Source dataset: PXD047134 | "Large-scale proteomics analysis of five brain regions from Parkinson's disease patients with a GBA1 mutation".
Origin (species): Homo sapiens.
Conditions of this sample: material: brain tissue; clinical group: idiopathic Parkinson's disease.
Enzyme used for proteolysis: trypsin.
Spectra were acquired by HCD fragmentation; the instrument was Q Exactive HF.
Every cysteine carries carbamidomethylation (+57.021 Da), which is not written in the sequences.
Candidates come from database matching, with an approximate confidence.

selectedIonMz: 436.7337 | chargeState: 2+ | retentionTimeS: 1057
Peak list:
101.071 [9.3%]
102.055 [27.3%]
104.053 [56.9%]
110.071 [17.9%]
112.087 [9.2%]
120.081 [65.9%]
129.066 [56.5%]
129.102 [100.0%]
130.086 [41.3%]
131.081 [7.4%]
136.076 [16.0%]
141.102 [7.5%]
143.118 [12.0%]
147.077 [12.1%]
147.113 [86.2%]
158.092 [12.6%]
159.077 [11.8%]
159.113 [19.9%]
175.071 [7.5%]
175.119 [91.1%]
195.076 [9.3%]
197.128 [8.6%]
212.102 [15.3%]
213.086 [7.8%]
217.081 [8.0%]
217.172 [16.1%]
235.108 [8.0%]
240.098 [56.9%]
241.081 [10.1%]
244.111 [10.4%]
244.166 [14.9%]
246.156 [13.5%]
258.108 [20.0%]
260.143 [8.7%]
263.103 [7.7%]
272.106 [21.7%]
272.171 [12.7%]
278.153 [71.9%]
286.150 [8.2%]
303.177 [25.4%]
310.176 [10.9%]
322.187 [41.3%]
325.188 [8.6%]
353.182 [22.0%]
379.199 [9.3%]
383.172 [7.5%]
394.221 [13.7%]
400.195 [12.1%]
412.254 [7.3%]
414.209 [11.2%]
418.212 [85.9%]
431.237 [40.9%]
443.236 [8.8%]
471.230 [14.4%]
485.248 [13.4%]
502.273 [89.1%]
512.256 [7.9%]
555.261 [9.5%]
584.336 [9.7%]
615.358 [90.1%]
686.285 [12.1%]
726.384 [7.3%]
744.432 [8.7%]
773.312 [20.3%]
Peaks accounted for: 175.12 [y1], 303.18 [y2], 431.24 [y3], 502.27 [y4], 615.36 [y5], 258.11 [b2], 158.09 [y1-NH3], 286.15 [y2-NH3], 414.21 [y3-NH3], 485.25 [y4-NH3], 726.38 [y6-NH3], 240.10 [b2-H2O], 241.08 [b2-NH3], 353.18 [b3-H2O], 102.06 [a1], 101.07 [imm Q], 112.09 [imm R-NH3]
Suggested sequence: EQLAQQR
Assignment confidence: 0.99
PTMs: none; Formula: C35H61N13O13; Monoisotopic mass: 871.4512 Da; Precursor error: +1.9 ppm; Share of listed intensity explained: 34%; Bond coverage: 5 of 6; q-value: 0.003; Protein match: Protein bassoon (BSN, Q9UPA5); Residues: 2443-2449; Taxon: Homo sapiens; Order taken from the database: E1-Q2